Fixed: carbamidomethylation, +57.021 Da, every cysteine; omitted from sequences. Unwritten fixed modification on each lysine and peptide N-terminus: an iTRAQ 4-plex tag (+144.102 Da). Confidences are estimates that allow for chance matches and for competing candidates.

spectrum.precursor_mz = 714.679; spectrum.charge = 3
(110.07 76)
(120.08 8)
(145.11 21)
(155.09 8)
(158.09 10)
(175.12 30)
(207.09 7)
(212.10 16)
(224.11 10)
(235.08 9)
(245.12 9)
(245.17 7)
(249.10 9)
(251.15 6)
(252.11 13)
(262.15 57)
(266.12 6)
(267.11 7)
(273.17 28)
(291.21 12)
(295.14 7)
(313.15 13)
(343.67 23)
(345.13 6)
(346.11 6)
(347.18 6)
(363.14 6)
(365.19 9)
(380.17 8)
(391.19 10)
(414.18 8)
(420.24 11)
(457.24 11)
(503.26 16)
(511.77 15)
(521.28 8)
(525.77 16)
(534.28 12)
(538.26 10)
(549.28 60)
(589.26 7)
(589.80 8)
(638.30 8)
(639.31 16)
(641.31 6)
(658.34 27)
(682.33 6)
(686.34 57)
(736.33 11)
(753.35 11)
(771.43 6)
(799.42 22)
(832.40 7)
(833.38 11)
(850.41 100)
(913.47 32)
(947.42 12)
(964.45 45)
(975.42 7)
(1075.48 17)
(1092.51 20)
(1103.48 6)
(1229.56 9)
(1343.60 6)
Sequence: QFEHLNHQNPNTFESR
Estimated probability: 99%
Other contenders: none
PTMs: only the fixed ones; Calculated monoisotopic mass: 2141.0160 Da; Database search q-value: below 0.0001; Precursor neutral mass: 2141.015 Da; Order not fixed by the main ion series: none
Fragment ions:
| m/z | ion |
|---|---|
| 110.07 | imm(H) |
| 120.08 | imm(F) |
| 145.11 | whole tag |
| 158.09 | y1-NH3 |
| 175.12 | y1 |
| 212.10 | internal NP |
| 224.11 | internal NH-CO |
| 245.12 | y2-NH3 |
| 245.17 | a1 |
| 249.10 | internal EH-H2O |
| 251.15 | internal HL |
| 252.11 | internal NH |
| 262.15 | y2 |
| 266.12 | internal HQ |
| 267.11 | internal EH |
| 273.17 | b1 |
| 295.14 | internal PNT-H2O |
| 313.15 | internal PNT |
| 343.67 | b4 2+ |
| 365.19 | internal HLN |
| 380.17 | internal NHQ |
| 391.19 | y3 |
| 414.18 | internal FEH |
| 420.24 | b2 |
| 457.24 | b6 2+ |
| 521.28 | a3 |
| 525.77 | b7 2+ |
| 538.26 | y4 |
| 549.28 | b3 |
| 589.26 | internal PNTFE |
| 589.80 | b8 2+ |
| 638.30 | b9-NH3 2+ |
| 639.31 | y5 |
| 658.34 | a4 |
| 686.34 | b4 |
| 736.33 | y6-NH3 |
| 753.35 | y6 |
| 771.43 | a5 |
| 799.42 | b5 |
| 832.40 | y7-H2O |
| 833.38 | y7-NH3 |
| 850.41 | y7 |
| 913.47 | b6 |
| 947.42 | y8-NH3 |
| 964.45 | y8 |
| 1075.48 | y9-NH3 |
| 1092.51 | y9 |
| 1229.56 | y10 |
| 1343.60 | y11 |

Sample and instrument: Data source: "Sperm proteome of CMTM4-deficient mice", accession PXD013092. Sampled organism(s): Mus musculus. Sample conditions: material: sperm; itraq mix: Cmtm4 knockout and wild type. Digestion of the proteins employed trypsin. Data acquired on Q Exactive.